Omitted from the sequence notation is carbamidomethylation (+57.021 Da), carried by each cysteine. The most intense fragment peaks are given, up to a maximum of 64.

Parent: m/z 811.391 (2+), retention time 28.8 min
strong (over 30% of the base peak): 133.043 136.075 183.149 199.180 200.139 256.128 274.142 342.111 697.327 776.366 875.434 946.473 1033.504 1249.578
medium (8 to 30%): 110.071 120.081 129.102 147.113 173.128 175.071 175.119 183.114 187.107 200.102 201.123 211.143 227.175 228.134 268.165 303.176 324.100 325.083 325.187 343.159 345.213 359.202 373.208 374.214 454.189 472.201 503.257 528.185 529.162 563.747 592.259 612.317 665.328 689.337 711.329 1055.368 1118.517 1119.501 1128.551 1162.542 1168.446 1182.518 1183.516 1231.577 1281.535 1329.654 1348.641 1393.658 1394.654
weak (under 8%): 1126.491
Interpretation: SSVVSESAVSWEAGAR
Match confidence: 0.90
Modifications: none
Formula: C68H108N20O26
Matched intensity: 46%
Protein match: Matrix remodeling-associated protein 8 (MXRA8, Q9BRK3)
Taxon: Homo sapiens
Residues the ladder does not order: G14-A15
Peak assignments: 175.119 [y1]; 303.176 [y3]; 374.214 [y4]; 503.257 [y5]; 689.337 [y6]; 776.366 [y7]; 875.434 [y8]; 946.473 [y9]; 1033.504 [y10]; 1162.542 [y11]; 1249.578 [y12]; 1348.641 [y13]; 175.071 [b2]; 274.142 [b3]; 373.208 [b4]; 1231.577 [y12-H2O]; 256.128 [b3-H2O]; 345.213 [a4]; 187.107 [int. SV]; 200.102 [int. AGA]

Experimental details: Sample origin: Homo sapiens. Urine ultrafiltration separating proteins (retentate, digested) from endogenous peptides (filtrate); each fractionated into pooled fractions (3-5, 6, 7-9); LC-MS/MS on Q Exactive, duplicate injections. Recorded for this sample: material: urine; clinical group: healthy; extract: protein fraction (ultrafiltration retentate, digested); fraction: fraction 3-5; method: LC-MS/MS, Q Exactive. Ions fragmented via HCD.